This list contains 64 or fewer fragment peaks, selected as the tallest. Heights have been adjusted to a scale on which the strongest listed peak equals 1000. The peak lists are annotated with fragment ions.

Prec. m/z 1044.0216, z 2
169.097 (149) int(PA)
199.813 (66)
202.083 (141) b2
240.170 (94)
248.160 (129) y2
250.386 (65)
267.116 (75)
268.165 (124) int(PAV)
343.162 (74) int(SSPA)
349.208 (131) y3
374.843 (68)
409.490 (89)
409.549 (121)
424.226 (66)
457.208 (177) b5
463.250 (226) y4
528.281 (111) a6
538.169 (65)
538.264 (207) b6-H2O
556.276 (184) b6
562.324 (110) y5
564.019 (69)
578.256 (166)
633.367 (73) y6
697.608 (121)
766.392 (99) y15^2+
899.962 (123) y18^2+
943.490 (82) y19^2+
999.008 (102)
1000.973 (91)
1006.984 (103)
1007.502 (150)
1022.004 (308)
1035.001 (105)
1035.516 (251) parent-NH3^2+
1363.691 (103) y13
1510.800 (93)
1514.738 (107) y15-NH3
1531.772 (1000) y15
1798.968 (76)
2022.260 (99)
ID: NSSPAVPAPTPEGVQAVNTTK plus a sodium ion in place of a proton (+21.982 Da), site not determined
P(correct): 0.90
Other contenders: none
Observed mass: 2086.029 Da

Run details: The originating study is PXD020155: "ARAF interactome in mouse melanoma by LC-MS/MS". Organism of origin: Mus musculus. Recorded for this sample: strain: NRAS-mutated mouse melanoma cells; material: cultured melanoma cells; medium: HAM F-12 with 10% fetal bovine serum; extract: anti-ARAF immunoprecipitation, on-bead tryptic digest. Digestion was done with trypsin. For these measurements the instrument was Q Exactive HF-X and fragmentation was done by HCD.